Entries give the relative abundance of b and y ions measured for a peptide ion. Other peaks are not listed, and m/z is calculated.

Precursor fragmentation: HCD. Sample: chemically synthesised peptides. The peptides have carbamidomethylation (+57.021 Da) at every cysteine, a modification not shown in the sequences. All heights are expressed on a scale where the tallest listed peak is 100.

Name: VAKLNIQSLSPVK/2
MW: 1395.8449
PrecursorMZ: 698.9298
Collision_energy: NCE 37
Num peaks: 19
147.113 55 y1
171.113 18 b2
246.181 11 y2
299.208 14 b3
343.234 100 y3
412.292 55 b4
430.266 58 y4
526.335 13 b5
543.350 6 y5
613.877 28 y11^2+
630.382 35 y6
639.419 11 b6
649.396 13 y12^2+
758.441 35 y7
767.477 4 b7
871.525 32 y8
985.568 91 y9
1098.652 73 y10
1226.747 14 y11

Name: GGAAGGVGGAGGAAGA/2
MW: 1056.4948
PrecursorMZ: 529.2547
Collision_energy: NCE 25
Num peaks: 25
147.076 100 y2
186.087 17 b3
218.114 32 y3
257.124 23 b4
289.151 4 y4
314.146 14 b5
346.172 4 y5
371.167 17 b6
403.194 12 y6
470.236 26 b7
474.231 4 y7
527.257 9 b8
531.252 7 y8
584.279 6 b9
588.274 38 y9
655.316 18 b10
687.342 4 y10
712.337 6 b11
744.363 5 y11
769.359 17 b12
801.385 15 y12
840.396 56 b13
872.422 4 y13
911.433 45 b14
968.454 9 b15

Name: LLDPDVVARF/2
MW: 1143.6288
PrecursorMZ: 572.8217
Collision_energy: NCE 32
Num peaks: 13
166.086 9 y1
227.175 19 b2
322.187 1 y2
342.202 15 b3
393.224 8 y3
402.224 24 y7^2+
459.738 4 y8^2+
492.293 17 y4
591.361 24 y5
706.388 19 y6
803.441 100 y7
918.468 44 y8
1031.552 5 y9

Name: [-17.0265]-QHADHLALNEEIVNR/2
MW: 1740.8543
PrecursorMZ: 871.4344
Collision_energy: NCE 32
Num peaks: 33
175.119 18 y1
249.098 33 b2
289.162 13 y2
320.135 18 b3
388.230 15 y3
435.162 65 b4
437.225 5 y7^2+
492.238 1 b9^2+
501.314 19 y4
556.760 3 b10^2+
572.221 100 b5
621.281 3 b11^2+
630.357 15 y5
654.357 12 y11^2+
685.305 46 b6
711.870 4 y12^2+
747.389 4 y13^2+
756.342 36 b7
759.400 11 y6
869.426 11 b8
873.442 36 y7
983.469 5 b9
986.527 43 y8
1057.564 97 y9
1112.512 3 b10
1170.648 44 y10
1241.555 6 b11
1307.707 15 y11
1354.639 3 b12
1422.734 5 y12
1453.707 1 b13
1493.771 2 y13
1567.750 1 b14

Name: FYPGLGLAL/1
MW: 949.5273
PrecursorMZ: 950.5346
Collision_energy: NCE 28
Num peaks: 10
203.139 2 y2
311.139 3 b2
465.213 4 b4
486.329 2 y5
578.297 5 b5
635.319 6 b6
640.403 100 y7
748.403 10 b7
803.466 3 y8
819.440 8 b8

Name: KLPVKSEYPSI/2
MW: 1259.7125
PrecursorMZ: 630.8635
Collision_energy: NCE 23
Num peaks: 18
132.102 2 y1
219.134 2 y2
242.186 54 b2
316.187 46 y3
438.307 3 b4
479.250 7 y4
510.274 48 y9^2+
521.800 12 b9^2+
565.316 19 b10^2+
566.402 5 b5
566.816 11 y10^2+
695.325 3 y6
782.477 4 b7
823.420 6 y7
922.488 2 y8
945.540 27 b8
1019.541 100 y9
1132.625 11 y10

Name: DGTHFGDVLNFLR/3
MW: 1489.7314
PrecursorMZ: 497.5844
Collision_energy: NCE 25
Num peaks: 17
175.119 5 y1
275.161 4 y4^2+
288.203 9 y2
331.703 6 y5^2+
365.643 3 b7^2+
411.162 2 b4
415.177 5 b8^2+
435.271 25 y3
471.719 2 b9^2+
549.314 100 y4
558.231 3 b5
615.252 3 b6
662.398 19 y5
730.279 31 b7
829.348 66 b8
942.432 7 b9
1056.474 2 b10